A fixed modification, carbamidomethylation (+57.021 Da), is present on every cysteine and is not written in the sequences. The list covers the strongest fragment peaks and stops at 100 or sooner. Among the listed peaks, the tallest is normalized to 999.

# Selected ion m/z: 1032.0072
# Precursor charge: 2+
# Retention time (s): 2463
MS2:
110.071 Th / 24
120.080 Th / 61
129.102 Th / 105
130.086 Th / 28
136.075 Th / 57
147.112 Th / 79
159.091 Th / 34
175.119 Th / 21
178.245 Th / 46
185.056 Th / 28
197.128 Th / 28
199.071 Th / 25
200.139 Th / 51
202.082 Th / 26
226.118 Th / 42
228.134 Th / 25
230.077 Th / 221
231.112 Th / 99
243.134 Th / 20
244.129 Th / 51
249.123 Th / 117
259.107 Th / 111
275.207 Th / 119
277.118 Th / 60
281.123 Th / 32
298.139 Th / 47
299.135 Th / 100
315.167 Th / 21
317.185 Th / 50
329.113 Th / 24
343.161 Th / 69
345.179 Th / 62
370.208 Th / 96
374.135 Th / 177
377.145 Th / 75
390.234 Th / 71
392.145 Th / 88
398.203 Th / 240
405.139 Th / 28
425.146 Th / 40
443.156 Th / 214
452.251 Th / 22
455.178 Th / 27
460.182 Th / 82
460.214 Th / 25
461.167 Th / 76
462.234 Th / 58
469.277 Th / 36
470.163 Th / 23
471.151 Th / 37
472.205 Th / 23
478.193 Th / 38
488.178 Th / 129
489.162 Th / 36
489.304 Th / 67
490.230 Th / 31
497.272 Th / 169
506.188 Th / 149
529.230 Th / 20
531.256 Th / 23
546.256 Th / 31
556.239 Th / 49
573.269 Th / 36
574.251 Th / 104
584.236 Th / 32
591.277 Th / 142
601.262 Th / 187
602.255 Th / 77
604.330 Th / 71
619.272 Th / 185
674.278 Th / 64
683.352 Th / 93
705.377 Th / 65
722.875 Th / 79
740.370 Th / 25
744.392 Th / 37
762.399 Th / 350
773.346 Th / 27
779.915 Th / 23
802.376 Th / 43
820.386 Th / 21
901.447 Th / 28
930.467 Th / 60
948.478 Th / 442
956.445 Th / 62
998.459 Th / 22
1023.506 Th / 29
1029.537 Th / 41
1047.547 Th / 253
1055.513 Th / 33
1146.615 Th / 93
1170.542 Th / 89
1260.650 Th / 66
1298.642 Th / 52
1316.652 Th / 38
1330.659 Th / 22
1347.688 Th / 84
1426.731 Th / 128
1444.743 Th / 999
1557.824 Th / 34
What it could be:
* EFDNLPSNVVWGTDVDKK [99%]
Modifications: none
Chemical formula: C92H139N23O31
Mass error: -0.4 ppm
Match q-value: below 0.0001
Residues whose order the peaks leave open: E1-F2
Ion assignments:
1444.743 y13
948.478 y8
762.399 y7
1047.547 y9
398.203 int PSNV
230.077 int DN
601.262 b5-H2O
619.272 b5
374.135 b3-H2O
497.272 int PSNVV
506.188 b4
591.277 a5
488.178 b4-H2O
1426.731 y13-H2O
275.207 y2
249.123 a2
259.107 b2-H2O
129.102 y1-H2O
299.135 int PSN
683.352 int PSNVVW
1146.615 y10
392.145 b3
1347.688 y12
460.182 int WGTD
722.875 y13²⁺
147.112 y1
377.145 int FDN
390.234 y3
604.330 y5
343.161 int DNL
489.304 y4
1260.650 y11
705.377 y6
120.080 Imm-F
930.467 y8-H2O
277.118 b2
200.139 int NL-CO
244.129 int DK
1029.537 y9-H2O
478.193 a4
744.392 y7-H2O
489.162 b4-NH3
159.091 Imm-W
1557.824 y14
281.123 int PSN-H2O
490.230 int FDNL
130.086 y1-NH3
202.082 int SN
228.134 int NL
1330.659 y12-NH3
998.459 b9-H2O

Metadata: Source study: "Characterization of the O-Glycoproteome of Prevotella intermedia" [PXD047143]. Source organism: Prevotella intermedia ATCC 25611 = DSM 20706. The sample: strain: ATCC 25611. Proteins were digested with trypsin. Measurements were performed with Orbitrap Fusion Lumos as the instrument.